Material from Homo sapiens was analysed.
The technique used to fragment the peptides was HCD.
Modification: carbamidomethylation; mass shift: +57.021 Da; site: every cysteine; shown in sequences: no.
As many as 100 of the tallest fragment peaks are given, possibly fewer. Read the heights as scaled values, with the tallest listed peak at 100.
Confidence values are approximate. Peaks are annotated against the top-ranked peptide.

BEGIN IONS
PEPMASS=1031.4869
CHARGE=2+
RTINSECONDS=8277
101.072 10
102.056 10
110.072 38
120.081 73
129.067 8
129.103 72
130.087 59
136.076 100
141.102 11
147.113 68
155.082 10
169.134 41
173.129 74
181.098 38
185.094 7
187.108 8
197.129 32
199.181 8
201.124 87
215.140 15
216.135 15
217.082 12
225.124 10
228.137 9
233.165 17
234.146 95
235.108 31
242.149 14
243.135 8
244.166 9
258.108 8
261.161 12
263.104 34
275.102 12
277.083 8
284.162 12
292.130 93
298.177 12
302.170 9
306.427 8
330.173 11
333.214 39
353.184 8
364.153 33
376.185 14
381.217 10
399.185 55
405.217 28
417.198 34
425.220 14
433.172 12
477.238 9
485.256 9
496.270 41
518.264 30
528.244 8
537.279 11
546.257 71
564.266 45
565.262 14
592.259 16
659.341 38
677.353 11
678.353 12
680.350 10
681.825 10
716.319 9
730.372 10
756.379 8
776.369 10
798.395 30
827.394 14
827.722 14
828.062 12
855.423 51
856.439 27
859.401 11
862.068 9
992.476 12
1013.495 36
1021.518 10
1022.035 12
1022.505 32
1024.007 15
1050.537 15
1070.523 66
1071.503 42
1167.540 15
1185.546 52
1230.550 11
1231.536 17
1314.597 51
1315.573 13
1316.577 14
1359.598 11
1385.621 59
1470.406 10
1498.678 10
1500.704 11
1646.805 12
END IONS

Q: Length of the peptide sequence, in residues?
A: Length: 21 residues.

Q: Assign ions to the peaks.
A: 102.056: immonium E, 120.081: immonium F, 129.103: y1-H2O, 130.087: y1-NH3, 136.076: immonium Y, 147.113: y1, 173.129: a2, 187.108: int(VS), 197.129: int(LT-H2O), 201.124: b2, 215.140: int(LT), 216.135: y2-H2O, 217.082: int(TD), 233.165: int(FL-CO), 234.146: y2, 235.108: int(DF-CO), 261.161: int(FL), 263.104: int(DF), 284.162: b3-H2O, 302.170: b3, 333.214: y3, 364.153: int(TDF), 376.185: int(DFL), 399.185: b4-H2O, 417.198: b4, 477.238: int(LTDF), 496.270: y4, 546.257: b5-H2O, 564.266: b5, 659.341: b6-H2O, 677.353: b6, 730.372: b7-H2O, 798.395: y8, 855.423: y9, 992.476: b9, 1013.495: y11, 1070.523: y12, 1167.540: y13-H2O, 1185.546: y13, 1314.597: y14, 1385.621: y15

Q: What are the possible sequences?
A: SLTDFLAEDGGTGGGSTYVSK
Confidence: 0.99

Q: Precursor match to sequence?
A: The theoretical value, m/z 1031.4842, yields a relative error of +2.6 ppm.

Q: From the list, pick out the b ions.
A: b2, b3, b4, b5, b6 and b9.

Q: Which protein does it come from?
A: Eukaryotic translation initiation factor 4B (EIF4B, P23588), residues 16 to 36.

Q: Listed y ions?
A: y1, y2, y3, y4, y8, y9, y11, y12, y13, y14 and y15.